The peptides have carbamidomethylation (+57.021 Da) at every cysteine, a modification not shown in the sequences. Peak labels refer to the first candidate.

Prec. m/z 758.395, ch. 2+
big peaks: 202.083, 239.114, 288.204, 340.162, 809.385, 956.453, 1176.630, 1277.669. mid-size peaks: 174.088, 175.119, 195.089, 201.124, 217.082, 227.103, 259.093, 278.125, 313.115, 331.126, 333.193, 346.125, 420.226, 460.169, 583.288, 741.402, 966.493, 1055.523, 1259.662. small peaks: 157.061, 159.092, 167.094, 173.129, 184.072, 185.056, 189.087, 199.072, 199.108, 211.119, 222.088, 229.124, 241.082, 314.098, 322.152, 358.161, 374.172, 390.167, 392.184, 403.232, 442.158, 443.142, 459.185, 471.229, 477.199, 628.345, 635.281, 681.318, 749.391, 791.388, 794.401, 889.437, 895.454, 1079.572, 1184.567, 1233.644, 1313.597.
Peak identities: b2 at 239.114 | y10 at 1176.630 | y2 at 288.204 | b3 at 340.162 | y11 at 1277.669 | y1 at 175.119 | y8 at 966.493 | y11-H2O at 1259.662 | p-H2O^2 at 749.391 | y3 at 403.232 | y7 at 895.454 | b3-H2O at 322.152 | y9 at 1079.572 | y5 at 681.318 | int. TP at 199.108 | a2 at 211.119 | y6 at 794.401 | int. LYD at 392.184
Candidates, best first: {"THTPLATLYDDIR": 0.99}
Mods: none
Explained intensity: 44%
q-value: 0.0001
Taxon: Bombyx mori
Precursor neutral mass: 1514.775 Da
Order not fixed by the main ion series: T1-H2, Y9-D10
Probable second peptide in the scan: NSEEVFPEYSWK (2+), giving b2 at 202.083 | b3 at 331.126 | y2 at 333.193 | y3 at 420.226 | b4 at 460.169 | y4 at 583.288 | y6 at 809.385 | y7 at 956.453 | y8 at 1055.523 | y9 at 1184.567

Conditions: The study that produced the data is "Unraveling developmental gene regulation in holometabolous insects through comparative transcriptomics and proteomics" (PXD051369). Species sampled: Bombyx mori. The sample: material: whole animal; time: pupa, day 3 post-pupation; stage: pupa. Proteins were digested with trypsin. Fragmentation was carried out by HCD, with Orbitrap Exploris 480 as the instrument.